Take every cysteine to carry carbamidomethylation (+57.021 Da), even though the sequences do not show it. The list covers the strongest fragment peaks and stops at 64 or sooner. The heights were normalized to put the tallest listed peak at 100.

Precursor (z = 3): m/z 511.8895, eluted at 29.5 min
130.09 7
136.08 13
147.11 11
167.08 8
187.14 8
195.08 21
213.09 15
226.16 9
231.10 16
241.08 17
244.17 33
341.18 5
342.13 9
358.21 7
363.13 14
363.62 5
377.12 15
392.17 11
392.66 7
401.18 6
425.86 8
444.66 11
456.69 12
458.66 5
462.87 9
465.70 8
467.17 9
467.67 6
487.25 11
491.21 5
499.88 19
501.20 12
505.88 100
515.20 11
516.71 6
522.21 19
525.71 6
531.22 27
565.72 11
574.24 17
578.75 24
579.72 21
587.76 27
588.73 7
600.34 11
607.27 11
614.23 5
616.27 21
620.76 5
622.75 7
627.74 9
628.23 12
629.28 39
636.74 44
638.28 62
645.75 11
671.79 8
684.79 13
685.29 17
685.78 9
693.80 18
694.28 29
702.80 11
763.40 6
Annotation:
prec-H2O+++: 505.88
y10++: 638.28
y10-H2O++: 629.28
y2: 244.17
y9++: 587.76
y8++: 531.22
y9-H2O++: 578.75
y8-H2O++: 522.21
y11-H2O++: 693.80
b2-H2O: 241.08
a2: 231.10
imm Y: 136.08
y7-H2O++: 456.69
y11++: 702.80
y5: 600.34
y4: 487.25
y1: 147.11
y2-H2O: 226.16
b3-H2O: 342.13
y10+++: 425.86
y7++: 465.70
y3: 358.21
y1-NH3: 130.09
y6: 763.40
y3-NH3: 341.18
ID: EETLMEYLENPK and a potassium ion in place of a proton (+37.956 Da), position not fixed by the fragments
Match confidence: 90%
Lower-ranked matches: none

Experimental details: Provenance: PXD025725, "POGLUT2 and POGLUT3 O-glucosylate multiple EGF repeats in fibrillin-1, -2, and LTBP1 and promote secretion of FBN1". The sample under study is from Homo sapiens. Conditions of this sample: strain: HEK293T; material: recombinant protein purified from conditioned medium; genotype: wild type; protein: FBN1 C-terminal fragment. For digestion, trypsin was used. Acquisition: HCD on Q Exactive.